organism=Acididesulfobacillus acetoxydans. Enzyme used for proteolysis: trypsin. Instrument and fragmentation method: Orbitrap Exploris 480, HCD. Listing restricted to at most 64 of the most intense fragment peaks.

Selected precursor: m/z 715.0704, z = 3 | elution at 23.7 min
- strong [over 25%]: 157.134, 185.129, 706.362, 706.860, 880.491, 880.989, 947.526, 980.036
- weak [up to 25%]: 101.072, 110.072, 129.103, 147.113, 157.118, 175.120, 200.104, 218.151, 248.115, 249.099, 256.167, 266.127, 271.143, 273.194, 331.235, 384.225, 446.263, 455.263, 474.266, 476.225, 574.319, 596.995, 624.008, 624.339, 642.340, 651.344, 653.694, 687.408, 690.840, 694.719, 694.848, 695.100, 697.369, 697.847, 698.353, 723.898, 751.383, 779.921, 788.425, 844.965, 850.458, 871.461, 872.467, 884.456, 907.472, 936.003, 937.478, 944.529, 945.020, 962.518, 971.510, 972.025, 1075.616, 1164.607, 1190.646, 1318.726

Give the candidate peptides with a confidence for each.
AIAQAIEQKDKPYLQDLAK 99%

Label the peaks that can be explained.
{"y_1": 147.11, "y_2": 218.15, "y_3": 331.24, "y_4": 446.26, "y_5": 574.32, "y_6": 687.41, "y_8": 947.53, "y_8 2+": 474.27, "y_9": 1075.62, "y_10": 1190.65, "y_11": 1318.73, "y_12 2+": 723.90, "y_13 2+": 788.43, "y_14 2+": 844.97, "y_15 2+": 880.49, "y_17 2+": 980.04, "y_17 3+": 653.69, "b_2": 185.13, "b_3": 256.17, "b_4": 384.23, "b_5": 455.26, "y_1-H2O": 129.10, "y_13-NH3 2+": 779.92, "y_16-NH3 2+": 936.00, "y_17-NH3 2+": 971.51, "a_2": 157.13, "AQ internal": 200.10, "AQA internal": 271.14, "imm Q": 101.07, "y_15 2+ isotope": 880.99}